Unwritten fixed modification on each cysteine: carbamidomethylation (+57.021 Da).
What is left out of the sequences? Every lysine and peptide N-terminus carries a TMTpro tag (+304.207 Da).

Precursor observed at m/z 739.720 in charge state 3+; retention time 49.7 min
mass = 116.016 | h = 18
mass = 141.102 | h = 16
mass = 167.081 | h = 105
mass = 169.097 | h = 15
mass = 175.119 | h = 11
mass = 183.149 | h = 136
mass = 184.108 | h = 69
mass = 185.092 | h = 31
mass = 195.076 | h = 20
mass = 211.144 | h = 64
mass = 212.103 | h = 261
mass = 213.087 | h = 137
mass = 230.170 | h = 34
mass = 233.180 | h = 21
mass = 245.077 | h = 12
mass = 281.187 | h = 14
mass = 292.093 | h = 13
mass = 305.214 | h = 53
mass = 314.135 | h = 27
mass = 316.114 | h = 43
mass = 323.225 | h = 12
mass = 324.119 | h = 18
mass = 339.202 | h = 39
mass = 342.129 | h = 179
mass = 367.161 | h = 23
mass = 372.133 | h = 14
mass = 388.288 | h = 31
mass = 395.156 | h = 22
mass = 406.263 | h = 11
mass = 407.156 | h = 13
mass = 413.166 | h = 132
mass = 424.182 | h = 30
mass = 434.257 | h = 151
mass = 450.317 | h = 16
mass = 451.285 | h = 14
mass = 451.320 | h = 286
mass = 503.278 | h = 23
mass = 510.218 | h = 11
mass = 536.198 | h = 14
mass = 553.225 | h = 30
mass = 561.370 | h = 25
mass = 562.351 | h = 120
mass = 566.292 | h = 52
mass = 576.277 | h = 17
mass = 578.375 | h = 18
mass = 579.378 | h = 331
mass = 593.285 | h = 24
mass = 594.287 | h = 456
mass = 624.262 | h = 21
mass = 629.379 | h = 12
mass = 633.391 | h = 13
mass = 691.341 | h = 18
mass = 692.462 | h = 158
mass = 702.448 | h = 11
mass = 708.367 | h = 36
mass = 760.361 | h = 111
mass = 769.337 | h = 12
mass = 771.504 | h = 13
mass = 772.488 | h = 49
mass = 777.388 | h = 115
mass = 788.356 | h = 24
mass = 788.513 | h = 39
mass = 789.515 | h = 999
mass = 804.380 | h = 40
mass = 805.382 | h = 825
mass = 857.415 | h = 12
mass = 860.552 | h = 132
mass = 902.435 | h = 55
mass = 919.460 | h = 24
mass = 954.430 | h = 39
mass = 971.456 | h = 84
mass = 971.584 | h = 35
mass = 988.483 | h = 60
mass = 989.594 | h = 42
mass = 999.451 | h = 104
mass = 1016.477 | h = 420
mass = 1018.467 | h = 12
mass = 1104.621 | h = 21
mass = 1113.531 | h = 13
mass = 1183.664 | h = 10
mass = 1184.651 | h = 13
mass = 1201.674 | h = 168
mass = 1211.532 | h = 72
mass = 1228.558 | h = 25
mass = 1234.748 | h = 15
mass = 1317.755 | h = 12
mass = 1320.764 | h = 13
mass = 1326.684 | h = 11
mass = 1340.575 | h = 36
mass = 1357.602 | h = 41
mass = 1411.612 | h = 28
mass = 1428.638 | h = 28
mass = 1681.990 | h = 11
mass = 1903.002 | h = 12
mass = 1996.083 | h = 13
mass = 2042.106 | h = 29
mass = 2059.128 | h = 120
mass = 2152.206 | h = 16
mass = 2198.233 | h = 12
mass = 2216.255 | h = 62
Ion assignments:
- 789.515: y4
- 805.382: b4
- 594.287: b2
- 1016.477: b6
- 579.378: y2
- 451.320: y1
- 212.103: int(PN)
- 342.129: int(PDE)
- 1201.674: y8
- 692.462: y3
- 434.257: b1
- 213.087: int(PD)
- 183.149: int(PL-CO)
- 860.552: y5
- 413.166: int(PDEA)
- 562.351: y2-NH3
- 777.388: a4
- 999.451: b6-NH3
- 1211.532: b8-NH3
- 184.108: int(PN-CO)
- 211.144: int(PL)
- 988.483: a6
- 902.435: b5
- 305.214: intact tag
- 566.292: a2
- 772.488: y4-NH3
- 316.114: int(DEA)
- 989.594: y6
- 1357.602: b9
- 339.202: int(PLQ)
- 1340.575: b9-NH3
- 971.584: y6-H2O
- 185.092: int(PD-CO)
- 424.182: int(PNPD)
- 553.225: int(PNPDE)
- 1411.612: b10-NH3
- 1428.638: b10
- 561.370: y2-H2O
- 1228.558: b8
- 788.356: b4-NH3
- 1104.621: y7
- 624.262: int(PNPDEA)
- 691.341: b3
- 324.119: int(PDE-H2O)
- 576.277: b2-H2O
- 141.102: int(AP-CO)
- 169.097: int(AP)
- 372.133: int(CPN)
- 1184.651: y8-NH3
- 1113.531: b7
- 771.504: y4-H2O
- 245.077: int(DE)
- 406.263: a1
- 510.218: int(PDEAP)
- 1183.664: y8-H2O
Top hit: ECPNPNPDEAPLQK
Chance of being right: 0.99
PTMs: only the fixed ones; Chemical formula: C83[13C]14H155N21[15N]4O31S; Matched intensity: 83%; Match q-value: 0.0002; Protein: Semaphorin-7A (Sema7a, A6J4Y5); Protein positions: 540-553; Protein's organism: Rattus norvegicus; Precursor neutral mass: 2216.138 Da; Order not fixed by the main ion series: none

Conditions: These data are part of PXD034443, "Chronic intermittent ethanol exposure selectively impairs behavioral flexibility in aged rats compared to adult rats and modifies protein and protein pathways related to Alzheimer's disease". The sample was sourced from Rattus norvegicus. Sample conditions: material: hippocampus; time: aged (70 weeks old at start); tmt mix: ethanol gavage and water gavage rats; fraction: 14. Cleavage enzyme: trypsin. For these measurements the instrument was Q Exactive HF.